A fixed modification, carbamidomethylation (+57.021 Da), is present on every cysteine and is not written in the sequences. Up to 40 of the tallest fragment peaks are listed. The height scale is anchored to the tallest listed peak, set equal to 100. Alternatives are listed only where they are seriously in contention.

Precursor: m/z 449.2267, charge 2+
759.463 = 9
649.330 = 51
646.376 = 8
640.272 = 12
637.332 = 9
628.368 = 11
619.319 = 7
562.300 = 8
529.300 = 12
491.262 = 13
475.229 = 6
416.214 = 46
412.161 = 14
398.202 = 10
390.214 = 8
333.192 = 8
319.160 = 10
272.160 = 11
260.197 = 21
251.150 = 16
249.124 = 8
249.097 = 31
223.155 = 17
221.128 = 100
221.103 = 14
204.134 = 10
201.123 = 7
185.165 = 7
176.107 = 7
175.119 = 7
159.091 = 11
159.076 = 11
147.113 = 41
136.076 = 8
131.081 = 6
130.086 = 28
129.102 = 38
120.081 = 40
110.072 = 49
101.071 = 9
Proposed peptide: TFSATGWK, 99%
Calculated mass: 896.4392 Da | Error: -0.4 ppm | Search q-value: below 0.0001 | Source protein: Kynurenine--oxoglutarate transaminase 1 (KYAT1, Q16773) | Protein positions: 248-255 | Organism: Homo sapiens | Order not shown by the fragments: T1-F2
Assignments:
imm. F: 120.081
y1-H2O: 129.102
y1-NH3: 130.086
internal SA-CO: 131.081
y1: 147.113
internal SA: 159.076
imm. W: 159.091
a2: 221.128
b2: 249.124
y2: 333.192
y3: 390.214
y4: 491.262
y5: 562.300
y6: 649.330

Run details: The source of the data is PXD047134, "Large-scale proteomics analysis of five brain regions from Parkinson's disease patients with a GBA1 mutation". Organism: Homo sapiens. Conditions of this sample: material: brain tissue; clinical group: idiopathic Parkinson's disease. Proteins were cut into peptides with trypsin. Acquisition details: instrument Q Exactive HF, fragmentation HCD.